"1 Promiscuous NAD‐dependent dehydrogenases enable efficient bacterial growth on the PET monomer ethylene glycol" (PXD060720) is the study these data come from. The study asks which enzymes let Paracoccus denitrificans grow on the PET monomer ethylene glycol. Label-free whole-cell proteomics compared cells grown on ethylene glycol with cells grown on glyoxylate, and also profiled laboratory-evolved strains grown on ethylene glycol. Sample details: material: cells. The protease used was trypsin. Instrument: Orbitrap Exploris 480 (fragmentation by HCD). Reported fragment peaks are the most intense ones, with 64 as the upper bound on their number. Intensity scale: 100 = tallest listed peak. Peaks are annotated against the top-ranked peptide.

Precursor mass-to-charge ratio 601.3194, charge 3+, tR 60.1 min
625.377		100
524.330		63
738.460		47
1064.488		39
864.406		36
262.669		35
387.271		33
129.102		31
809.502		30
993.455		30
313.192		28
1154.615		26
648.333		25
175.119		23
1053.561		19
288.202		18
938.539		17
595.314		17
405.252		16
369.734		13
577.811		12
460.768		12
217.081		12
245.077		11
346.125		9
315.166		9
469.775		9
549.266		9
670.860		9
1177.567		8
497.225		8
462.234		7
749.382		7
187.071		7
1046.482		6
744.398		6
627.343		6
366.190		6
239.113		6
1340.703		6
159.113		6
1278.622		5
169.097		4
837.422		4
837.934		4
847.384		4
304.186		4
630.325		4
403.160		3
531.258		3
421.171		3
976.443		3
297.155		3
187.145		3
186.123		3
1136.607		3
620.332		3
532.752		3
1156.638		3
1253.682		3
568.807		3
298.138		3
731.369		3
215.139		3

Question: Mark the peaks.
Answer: y(1) +R = 175.119 | y(2) +I = 288.202 | y(3) +V = 387.271 | y(4) +H = 524.330 | y(4)^2+ = 262.669 | y(5) +T = 625.377 | y(5)^2+ = 313.192 | y(6) +L = 738.460 | y(6)^2+ = 369.734 | y(7) +A = 809.502 | y(7)^2+ = 405.252 | y(8) +E = 938.539 | y(8)^2+ = 469.775 | y(9) +D = 1053.561 | y(10) +T = 1154.615 | y(10)^2+ = 577.811 | y(11) +V = 1253.682 | y(11)^2+ = 627.343 | y(12) +S = 1340.703 | y(12)^2+ = 670.860 | y(13)^2+ +F = 744.398 | y(15)^2+ +GE = 837.422 | b(2) +KG = 186.123 | b(3) +E = 315.166 | b(4) +F = 462.234 | b(5) +S = 549.266 | b(6) +V = 648.333 | b(7) +T = 749.382 | b(8) +D = 864.406 | b(9) +E = 993.455 | b(9)^2+ = 497.225 | b(10) +A = 1064.488 | b(10)^2+ = 532.752 | b(11) +L = 1177.567 | b(12) +T = 1278.622 | y(5)-H2O^2+ = 304.186 | y(8)-H2O^2+ = 460.768 | y(10)-H2O = 1136.607 | y(10)-H2O^2+ = 568.807 | b(2)-NH3 = 169.097 | b(3)-H2O = 297.155 | b(3)-NH3 = 298.138 | b(5)-H2O = 531.258 | b(6)-H2O = 630.325 | b(7)-H2O = 731.369 | b(7)-H2O^2+ = 366.190 | b(8)-NH3 = 847.384 | b(10)-H2O = 1046.482 | prec-H2O^3+ = 595.314 | internal-GE = 187.071 | internal-LT-CO = 187.145 | internal-LT = 215.139 | internal-TD = 217.081 | internal-TH = 239.113 | internal-DE = 245.077 | internal-TDE = 346.125 | internal-GEFS = 421.171

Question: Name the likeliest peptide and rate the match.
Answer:
1. KGEFSVTDEALTHVIR [0.99]

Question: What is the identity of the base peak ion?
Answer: The ion y(5) accounts for m/z 625.377: the last 5 residues (THVIR), charge 1+.

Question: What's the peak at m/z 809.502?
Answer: For m/z 809.502, the assignment is y(7): the last 7 residues (ALTHVIR), charge 1+.

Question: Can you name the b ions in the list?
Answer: b2, b3, b4, b5, b6, b7, b8, b9, b10, b11 and b12.